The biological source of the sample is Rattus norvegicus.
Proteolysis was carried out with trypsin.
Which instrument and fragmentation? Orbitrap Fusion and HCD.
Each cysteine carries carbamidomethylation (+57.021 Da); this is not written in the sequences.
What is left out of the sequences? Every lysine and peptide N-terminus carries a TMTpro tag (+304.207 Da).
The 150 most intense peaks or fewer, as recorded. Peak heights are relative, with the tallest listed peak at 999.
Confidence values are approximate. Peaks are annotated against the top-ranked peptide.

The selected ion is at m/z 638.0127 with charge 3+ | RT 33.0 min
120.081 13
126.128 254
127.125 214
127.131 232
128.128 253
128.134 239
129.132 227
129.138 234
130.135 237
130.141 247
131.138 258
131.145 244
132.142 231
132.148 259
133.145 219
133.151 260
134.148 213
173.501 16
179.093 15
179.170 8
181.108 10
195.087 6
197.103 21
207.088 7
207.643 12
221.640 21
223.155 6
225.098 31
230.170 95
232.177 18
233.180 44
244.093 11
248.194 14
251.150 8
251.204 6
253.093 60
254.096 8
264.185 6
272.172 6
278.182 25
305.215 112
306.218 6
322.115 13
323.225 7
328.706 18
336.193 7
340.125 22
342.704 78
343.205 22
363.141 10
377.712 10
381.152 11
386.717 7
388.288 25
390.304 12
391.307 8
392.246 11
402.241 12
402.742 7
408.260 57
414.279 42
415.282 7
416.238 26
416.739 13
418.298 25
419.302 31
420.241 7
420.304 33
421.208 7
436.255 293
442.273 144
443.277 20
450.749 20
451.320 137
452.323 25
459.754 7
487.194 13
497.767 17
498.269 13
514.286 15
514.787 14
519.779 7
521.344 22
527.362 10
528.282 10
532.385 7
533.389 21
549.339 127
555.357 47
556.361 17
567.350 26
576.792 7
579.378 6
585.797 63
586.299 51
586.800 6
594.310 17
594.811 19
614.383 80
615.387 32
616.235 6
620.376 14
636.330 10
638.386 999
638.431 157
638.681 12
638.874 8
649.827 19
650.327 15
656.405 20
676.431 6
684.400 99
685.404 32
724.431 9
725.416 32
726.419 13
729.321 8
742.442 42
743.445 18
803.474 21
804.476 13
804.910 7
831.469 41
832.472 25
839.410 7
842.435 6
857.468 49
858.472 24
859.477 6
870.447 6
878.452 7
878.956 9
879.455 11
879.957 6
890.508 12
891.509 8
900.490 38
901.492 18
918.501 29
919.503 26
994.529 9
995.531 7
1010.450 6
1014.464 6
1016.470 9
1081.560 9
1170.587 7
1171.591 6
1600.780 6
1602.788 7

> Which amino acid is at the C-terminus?
Lysine (K).

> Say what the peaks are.
y1 (451.320), y2 (614.383), y3 (742.442), y4 (857.468), y5 (994.529), y5^2 (497.767), y6 (1081.560), b1 (442.273), b1^2 (221.640), b2 (555.357), b2^2 (278.182), b3 (684.400), b3^2 (342.704), b4 (831.469), b4^2 (416.238), b5 (918.501), b5^2 (459.754), b6^2 (528.282), b7 (1170.587), b7^2 (585.797), b8^2 (649.827), y3-H2O (724.431), y3-NH3 (725.416), b5-H2O (900.490), b5-H2O^2 (450.749), b7-H2O^2 (576.792), a1 (414.279), a2 (527.362), a3 (656.405), a4 (803.474), a5 (890.508), int SH-CO (197.103), int SH-H2O (207.088), int SH (225.098), int DQ (244.093), int HD (253.093), int SHD-H2O (322.115), int SHD (340.125), int HDQ (381.152), int FSHD (487.194), imm F (120.081), cleaved tag (305.215), reporter ion (126.128), reporter ion (127.125), reporter ion (127.131), reporter ion (128.128), reporter ion (128.134), reporter ion (129.132), reporter ion (129.138), reporter ion (130.135), reporter ion (130.141), reporter ion (131.138), reporter ion (131.145), reporter ion (132.142), reporter ion (132.148), reporter ion (133.145), reporter ion (133.151), reporter ion (134.148), int HD+i (254.096), cleaved tag+i (306.218), b3^2+i (343.205), a1+i (415.282), b4^2+i (416.739), b1+i (443.277), y1+i (452.323), y5^2+i (498.269), b2+i (556.361), b7^2+i (586.299), b7^2+2i (586.800), y2+i (615.387), b8^2+i (650.327), b3+i (685.404), y3-NH3+i (726.419), y3+i (743.445), a4+i (804.476), b4+i (832.472), y4+i (858.472), y4+2i (859.477), a5+i (891.509), b5-H2O+i (901.492), b5+i (919.503), y5+i (995.531), b7+i (1171.591)

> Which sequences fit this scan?
- HLEFSHDQYK | 99%

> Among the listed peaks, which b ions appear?
b1, b2, b3, b4, b5, b6, b7 and b8.

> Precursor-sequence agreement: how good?
We calculate m/z 638.0118, so the error is +1.4 ppm.

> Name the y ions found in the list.
y1, y2, y3, y4, y5 and y6.